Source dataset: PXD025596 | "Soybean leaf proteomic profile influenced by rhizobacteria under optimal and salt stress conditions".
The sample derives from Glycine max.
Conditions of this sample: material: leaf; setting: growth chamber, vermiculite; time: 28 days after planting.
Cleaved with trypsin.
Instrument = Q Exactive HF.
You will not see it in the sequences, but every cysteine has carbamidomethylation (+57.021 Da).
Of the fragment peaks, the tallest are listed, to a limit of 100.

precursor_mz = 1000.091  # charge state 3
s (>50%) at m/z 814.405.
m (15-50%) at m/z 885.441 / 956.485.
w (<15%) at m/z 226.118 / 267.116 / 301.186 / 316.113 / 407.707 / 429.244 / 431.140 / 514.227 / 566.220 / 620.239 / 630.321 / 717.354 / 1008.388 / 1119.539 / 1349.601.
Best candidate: MYQGGAGPDMGGAGAGAAEDDYAAPSGGSGAGPK - strong
Theoretical neutral mass: 2997.2505 Da
Matched intensity: 96%
Bond coverage: 10 of 33
Organism: Glycine max
Peak labels: 226.118 [internal-AGP], 267.116 [a2+], 301.186 [y3+], 316.113 [internal-AED], 407.707 [y10++], 429.244 [y5+], 431.140 [internal-AEDD], 630.321 [y8+], 717.354 [y9+], 814.405 [y10+], 885.441 [y11+], 956.485 [y12+], 1008.388 [b10+], 1119.539 [y13+], 1349.601 [y15+]